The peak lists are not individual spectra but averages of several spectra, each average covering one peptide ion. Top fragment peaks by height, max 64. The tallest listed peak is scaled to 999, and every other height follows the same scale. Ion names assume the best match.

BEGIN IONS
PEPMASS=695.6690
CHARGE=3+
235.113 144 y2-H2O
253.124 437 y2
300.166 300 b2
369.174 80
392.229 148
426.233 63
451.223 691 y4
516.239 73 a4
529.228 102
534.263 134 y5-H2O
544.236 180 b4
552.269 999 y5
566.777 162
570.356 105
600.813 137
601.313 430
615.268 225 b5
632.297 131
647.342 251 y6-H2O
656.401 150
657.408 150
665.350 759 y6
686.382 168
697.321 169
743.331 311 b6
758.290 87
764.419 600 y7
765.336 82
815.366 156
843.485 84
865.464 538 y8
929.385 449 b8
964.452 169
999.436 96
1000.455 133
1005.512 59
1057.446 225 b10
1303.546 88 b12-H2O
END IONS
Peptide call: LWDEAQADAGYTVLTPTPH
Assignment confidence: 0.99
Mods: none
Elemental formula: C94H137N23O31
Matched intensity: 69%
Bonds covered: 12 of 18
Residues whose order the peaks leave open: L1-W2, D3-E4, A7-D8, A9-G10, P16-T17, P18-H19

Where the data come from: Taxonomy: Zea mays. The peptide ions were fragmented by CID.